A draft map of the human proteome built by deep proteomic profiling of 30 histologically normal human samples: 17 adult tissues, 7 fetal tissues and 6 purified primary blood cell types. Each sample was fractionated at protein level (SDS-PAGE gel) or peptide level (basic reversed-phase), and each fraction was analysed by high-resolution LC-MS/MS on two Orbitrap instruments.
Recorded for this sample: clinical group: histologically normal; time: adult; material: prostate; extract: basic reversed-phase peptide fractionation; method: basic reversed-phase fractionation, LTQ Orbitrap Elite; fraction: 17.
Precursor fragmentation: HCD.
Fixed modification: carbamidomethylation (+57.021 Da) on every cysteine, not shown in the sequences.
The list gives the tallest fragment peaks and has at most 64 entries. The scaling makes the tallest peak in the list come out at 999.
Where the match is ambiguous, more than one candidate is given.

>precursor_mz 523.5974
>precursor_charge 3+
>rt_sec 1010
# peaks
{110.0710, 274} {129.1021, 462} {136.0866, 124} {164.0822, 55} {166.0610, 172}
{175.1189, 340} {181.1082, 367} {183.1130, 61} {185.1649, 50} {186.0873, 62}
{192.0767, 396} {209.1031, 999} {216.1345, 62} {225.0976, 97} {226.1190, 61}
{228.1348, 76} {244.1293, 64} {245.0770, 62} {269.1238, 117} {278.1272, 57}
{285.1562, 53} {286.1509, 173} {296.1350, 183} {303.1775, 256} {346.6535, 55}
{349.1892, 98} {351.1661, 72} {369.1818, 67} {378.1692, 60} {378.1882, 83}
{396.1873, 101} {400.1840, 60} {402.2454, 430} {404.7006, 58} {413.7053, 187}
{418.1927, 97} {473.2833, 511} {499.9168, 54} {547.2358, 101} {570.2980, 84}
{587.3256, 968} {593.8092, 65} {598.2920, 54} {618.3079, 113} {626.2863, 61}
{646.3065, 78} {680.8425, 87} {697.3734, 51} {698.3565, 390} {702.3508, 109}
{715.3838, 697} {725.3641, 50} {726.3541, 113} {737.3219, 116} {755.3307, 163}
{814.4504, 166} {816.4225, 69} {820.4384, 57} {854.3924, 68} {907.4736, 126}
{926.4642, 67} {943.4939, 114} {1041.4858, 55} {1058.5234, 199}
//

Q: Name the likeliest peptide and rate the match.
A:
* AHSSKDEVQNAVQR (99%)

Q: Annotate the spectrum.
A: 209.1031 b2; 587.3256 y5; 715.3838 y6; 473.2833 y4; 402.2454 y3; 698.3565 y6-NH3; 181.1082 a2; 175.1189 y1; 110.0710 H immonium; 303.1775 y2; 1058.5234 y9; 296.1350 b3; 286.1509 y2-NH3; 814.4504 y7; 755.3307 b7; 737.3219 b7-H2O; 943.4939 y8; 225.0976 internal HS; 418.1927 internal SSKD; 680.8425 y12++; 570.2980 y5-NH3; 228.1348 internal VQ; 854.3924 b8; 926.4642 y8-NH3; 593.8092 y10++; 244.1293 internal KD; 245.0770 internal DE; 186.0873 internal NA; 216.1345 internal SK; 626.2863 b6; 378.1692 b7++; 278.1272 b3-H2O; 1041.4858 y9-NH3; 598.2920 a6; 499.9168 y13+++; 285.1562 internal NAV